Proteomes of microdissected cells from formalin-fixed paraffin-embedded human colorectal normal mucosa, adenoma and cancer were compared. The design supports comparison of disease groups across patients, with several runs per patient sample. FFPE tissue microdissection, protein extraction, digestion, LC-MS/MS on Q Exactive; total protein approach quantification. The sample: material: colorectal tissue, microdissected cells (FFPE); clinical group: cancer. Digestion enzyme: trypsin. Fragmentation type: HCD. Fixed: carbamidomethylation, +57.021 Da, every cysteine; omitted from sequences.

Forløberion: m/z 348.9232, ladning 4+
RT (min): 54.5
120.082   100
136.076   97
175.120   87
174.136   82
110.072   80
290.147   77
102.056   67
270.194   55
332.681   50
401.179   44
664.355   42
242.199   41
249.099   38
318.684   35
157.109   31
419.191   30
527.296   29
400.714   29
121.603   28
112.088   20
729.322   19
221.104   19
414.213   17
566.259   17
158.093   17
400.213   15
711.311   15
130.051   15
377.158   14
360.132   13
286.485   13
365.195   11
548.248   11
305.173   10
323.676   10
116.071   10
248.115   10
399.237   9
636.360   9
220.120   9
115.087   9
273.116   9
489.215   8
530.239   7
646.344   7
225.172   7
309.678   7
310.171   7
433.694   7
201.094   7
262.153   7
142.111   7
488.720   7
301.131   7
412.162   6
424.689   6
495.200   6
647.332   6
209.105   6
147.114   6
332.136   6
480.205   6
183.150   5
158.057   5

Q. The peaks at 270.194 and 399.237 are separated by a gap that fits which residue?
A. Observed 129.043, residue mass 129.043, matched to glutamate (E).

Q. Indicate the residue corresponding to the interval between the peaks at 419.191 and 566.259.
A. The separation is 147.068, consistent with phenylalanine (F) at residue mass 147.068.

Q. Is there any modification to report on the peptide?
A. None to report.

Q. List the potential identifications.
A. RIEQHYFEDR [0.99]

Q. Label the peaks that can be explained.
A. 120.082 imm F, 136.076 imm Y, 175.120 y1, 110.072 imm H, 290.147 y2, 102.056 imm E, 270.194 b2, 332.681 b5++, 401.179 y3-H2O, 664.355 b5, 242.199 a2, 157.109 y1-H2O, 419.191 y3, 527.296 b4, 112.088 imm R-NH3, 729.322 y5, 414.213 b6++, 566.259 y4, 158.093 y1-NH3, 711.311 y5-H2O, 548.248 y4-H2O, 323.676 b5-H2O++, 399.237 b3, 636.360 a5, 489.215 y7-NH3++, 646.344 b5-H2O, 433.694 y6++, 201.094 y3-H2O++, 488.720 y7-H2O++, 301.131 internal-HY, 424.689 y6-H2O++, 647.332 b5-NH3

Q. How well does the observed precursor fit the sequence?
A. The error is +3.9 ppm, given a calculated m/z of 348.9218.